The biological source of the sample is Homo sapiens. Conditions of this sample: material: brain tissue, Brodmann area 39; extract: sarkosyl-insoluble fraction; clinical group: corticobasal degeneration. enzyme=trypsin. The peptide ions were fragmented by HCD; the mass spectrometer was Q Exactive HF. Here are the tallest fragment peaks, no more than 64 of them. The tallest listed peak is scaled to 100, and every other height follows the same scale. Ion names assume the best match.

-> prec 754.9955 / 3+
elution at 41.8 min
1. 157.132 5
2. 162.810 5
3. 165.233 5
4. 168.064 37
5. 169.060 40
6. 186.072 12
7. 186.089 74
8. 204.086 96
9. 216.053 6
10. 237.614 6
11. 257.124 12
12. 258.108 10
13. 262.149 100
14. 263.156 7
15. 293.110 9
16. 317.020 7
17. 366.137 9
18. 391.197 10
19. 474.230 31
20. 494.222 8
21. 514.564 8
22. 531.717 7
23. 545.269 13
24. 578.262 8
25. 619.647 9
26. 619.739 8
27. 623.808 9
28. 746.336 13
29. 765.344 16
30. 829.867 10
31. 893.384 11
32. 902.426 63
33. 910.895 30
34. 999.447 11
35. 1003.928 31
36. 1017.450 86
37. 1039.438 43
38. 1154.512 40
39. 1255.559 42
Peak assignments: b2-17 = 169.060; b2 = 186.089; y4^2 = 237.614; b3 = 257.124; int. AGE = 258.108; y2 = 262.149; int. EY = 293.110; y4 = 474.230; y5 = 545.269; y7 = 746.336; y9 = 902.426; y16^2 = 910.895; y10-18 = 999.447; y18^2 = 1003.928; y10 = 1017.450; y19^2 = 1039.438; y11 = 1154.512; y12 = 1255.559
Potential peptides:
#1 GQAGEYEC[Propionamide]VTHN[Deamidated]GVNSAPDSR (confident, 99%)
Mods: propionamide on C8 and deamidation on N12
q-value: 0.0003
Organism: Homo sapiens
Neutral mass: 2261.965 Da
Residues whose order the peaks leave open: G1-Q2, G4-E5, Y6-V9, G13-V14, N15-S16, P18-D19, S20-R21